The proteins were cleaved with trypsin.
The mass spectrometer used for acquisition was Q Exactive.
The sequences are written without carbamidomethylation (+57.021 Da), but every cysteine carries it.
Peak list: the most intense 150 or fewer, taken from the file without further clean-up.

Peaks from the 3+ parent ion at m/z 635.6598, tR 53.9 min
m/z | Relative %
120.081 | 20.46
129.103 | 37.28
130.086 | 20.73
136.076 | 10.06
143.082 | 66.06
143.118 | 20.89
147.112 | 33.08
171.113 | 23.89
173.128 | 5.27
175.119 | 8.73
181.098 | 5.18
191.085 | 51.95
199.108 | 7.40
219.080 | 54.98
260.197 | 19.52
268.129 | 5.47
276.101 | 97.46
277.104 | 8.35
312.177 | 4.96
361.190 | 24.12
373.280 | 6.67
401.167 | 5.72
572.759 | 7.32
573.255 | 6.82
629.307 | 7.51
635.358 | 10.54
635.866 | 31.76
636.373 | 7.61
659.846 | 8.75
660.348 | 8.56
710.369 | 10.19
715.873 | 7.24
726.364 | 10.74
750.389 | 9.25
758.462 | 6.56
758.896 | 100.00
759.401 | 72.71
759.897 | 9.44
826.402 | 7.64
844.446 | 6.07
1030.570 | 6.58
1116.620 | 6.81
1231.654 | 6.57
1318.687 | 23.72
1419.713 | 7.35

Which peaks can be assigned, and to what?
* 147.112 = y1 +K
* 260.197 = y2 +L
* 373.280 = y3 +I
* 1116.620 = y9
* 1231.654 = y10 +D
* 1318.687 = y11 +S
* 659.846 = y11 2+
* 710.369 = y12 2+ +T
* 758.896 = y13 2+ +P
* 219.080 = b2 +SM
* 276.101 = b3 +G
* 129.103 = y1-H2O
* 130.086 = y1-NH3
* 750.389 = y13-NH3 2+
* 191.085 = a2
* 143.118 = int(GL-CO)
* 171.113 = int(GL)
* 181.098 = int(PT-H2O)
* 199.108 = int(PT)
* 401.167 = int(PTSD)
* 277.104 = b3 M+1
* 660.348 = y11 2+ M+1
* 759.401 = y13 2+ M+1
* 759.897 = y13 2+ M+2

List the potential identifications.
1. SMGLPTSDETQKQEILK (prob. 0.99)

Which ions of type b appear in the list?
b2 and b3.

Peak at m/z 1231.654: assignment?
m/z 1231.654 is assigned as y10, that is, the last 10 residues (DETQKQEILK), charge 1+.

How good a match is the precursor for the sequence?
Taking 635.6593 as the calculated m/z, the error equals +0.8 ppm.